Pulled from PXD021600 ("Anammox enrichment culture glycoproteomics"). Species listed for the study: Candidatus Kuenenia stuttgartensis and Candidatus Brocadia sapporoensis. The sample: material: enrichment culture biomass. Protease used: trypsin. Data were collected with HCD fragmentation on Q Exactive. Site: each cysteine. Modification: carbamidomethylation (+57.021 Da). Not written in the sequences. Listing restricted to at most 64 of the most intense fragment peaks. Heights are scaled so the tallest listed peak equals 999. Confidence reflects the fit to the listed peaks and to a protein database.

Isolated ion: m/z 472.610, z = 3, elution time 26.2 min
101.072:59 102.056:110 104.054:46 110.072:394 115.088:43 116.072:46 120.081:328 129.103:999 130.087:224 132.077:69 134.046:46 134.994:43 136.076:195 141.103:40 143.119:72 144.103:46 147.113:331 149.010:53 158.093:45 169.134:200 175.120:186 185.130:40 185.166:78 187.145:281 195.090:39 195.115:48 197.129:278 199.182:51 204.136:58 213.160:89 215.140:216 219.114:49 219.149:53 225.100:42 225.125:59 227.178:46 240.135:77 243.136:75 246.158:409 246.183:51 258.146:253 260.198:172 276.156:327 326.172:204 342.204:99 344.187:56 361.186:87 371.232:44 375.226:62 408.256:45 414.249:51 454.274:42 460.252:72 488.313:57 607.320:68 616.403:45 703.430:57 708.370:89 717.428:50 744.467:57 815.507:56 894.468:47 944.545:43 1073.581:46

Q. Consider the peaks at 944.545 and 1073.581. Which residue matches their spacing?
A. A gap of 129.036 fits glutamate (E), residue mass 129.043.

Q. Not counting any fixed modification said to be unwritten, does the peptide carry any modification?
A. None.

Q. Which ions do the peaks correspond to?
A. y1 147.113; y2 260.198; y4 488.313; y5 616.403; y7 744.467; y8 815.507; y8++ 408.256; y9 944.545; y10 1073.581; y1-H2O 129.103; y1-NH3 130.087; y3-H2O 371.232; b4-H2O 454.274; immonium E 102.056

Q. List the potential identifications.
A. KTLEEAGAKVEIK
Reliability: 0.99
Close rivals: none

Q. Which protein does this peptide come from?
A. Large ribosomal subunit protein bL12 (rplL, Q1Q129, Kuenenia stuttgartiensis), residues 126 to 138.